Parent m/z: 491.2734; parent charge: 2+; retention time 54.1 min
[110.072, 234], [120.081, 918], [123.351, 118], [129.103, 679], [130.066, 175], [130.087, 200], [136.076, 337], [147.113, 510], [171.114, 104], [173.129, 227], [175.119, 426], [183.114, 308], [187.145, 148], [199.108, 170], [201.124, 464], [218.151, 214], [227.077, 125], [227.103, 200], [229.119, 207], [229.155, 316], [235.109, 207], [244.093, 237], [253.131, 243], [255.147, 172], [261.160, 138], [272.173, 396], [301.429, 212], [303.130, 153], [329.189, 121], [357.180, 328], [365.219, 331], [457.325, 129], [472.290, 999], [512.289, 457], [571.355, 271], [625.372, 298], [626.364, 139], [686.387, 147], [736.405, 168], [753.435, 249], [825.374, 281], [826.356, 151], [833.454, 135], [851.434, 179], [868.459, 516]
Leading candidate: LDQIFFAK
Reliability: 0.99
Modified residues: none | Error: -0.9 ppm | Explained intensity: 45% | Cleavages seen: 7 of 7 | Species: Danio rerio | Neutral mass: 980.532 Da | Residues whose order the peaks leave open: none
Fragment assignments: 120.08 = imm. F; 129.10 = y1-H2O; 130.09 = y1-NH3; 147.11 = y1; 201.12 = a2; 218.15 = y2; 229.12 = b2; 357.18 = b3; 365.22 = y3; 512.29 = y4; 625.37 = y5; 736.41 = y6-NH3; 753.44 = y6; 851.43 = y7-NH3; 868.46 = y7

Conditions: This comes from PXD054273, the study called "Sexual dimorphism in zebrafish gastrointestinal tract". The sample analysed here came from Danio rerio. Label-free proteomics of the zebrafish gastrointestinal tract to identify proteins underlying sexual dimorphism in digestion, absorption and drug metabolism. Sample conditions: material: gastrointestinal tract. Digestion protease: trypsin. Acquisition: HCD on Q Exactive HF.